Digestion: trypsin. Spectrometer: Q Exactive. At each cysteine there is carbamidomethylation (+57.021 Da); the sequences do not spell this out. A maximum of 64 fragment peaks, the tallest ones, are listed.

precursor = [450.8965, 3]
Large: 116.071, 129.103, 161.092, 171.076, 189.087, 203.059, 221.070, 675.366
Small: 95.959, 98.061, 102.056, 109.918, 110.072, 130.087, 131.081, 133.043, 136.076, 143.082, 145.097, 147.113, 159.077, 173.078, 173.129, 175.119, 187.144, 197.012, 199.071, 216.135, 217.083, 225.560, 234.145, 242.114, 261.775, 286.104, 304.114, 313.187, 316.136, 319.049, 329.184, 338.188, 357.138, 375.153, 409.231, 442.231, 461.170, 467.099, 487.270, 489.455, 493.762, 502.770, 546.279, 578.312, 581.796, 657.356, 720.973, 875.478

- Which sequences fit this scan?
  STASESLPSKESK (secure)

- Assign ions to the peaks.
  y6 = 675.366, b2 = 189.087, y1-H2O = 129.103, a2 = 161.092, b2-H2O = 171.076, y8 = 875.478, internal SE = 217.083, internal PSKE = 442.231, y6-H2O = 657.356, imm(E) = 102.056, internal SES-H2O = 286.104, y6(2+) = 338.188, y1 = 147.113, y5 = 578.312, internal AS = 159.077, internal PSK = 313.187, y11(2+) = 581.796, y2 = 234.145, b3-H2O = 242.114, y10(2+) = 546.279, y6-H2O(2+) = 329.184, internal SE-H2O = 199.071, y9(2+) = 502.770, y2-H2O = 216.135, internal SES = 304.114, y9-H2O(2+) = 493.762, internal ASES = 375.153, y1-NH3 = 130.087, internal AS-CO = 131.081

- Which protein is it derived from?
  Glycosyltransferase-like KOBITO 1 (ELD1, Q9C9Z9), residues 488 to 500 (not unique: other genes encoding it, 1).

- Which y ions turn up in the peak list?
  y1, y2, y5, y6, y8, y9, y10 and y11.

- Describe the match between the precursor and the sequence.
  The m/z should be 450.8964 in theory, so the error is +0.2 ppm.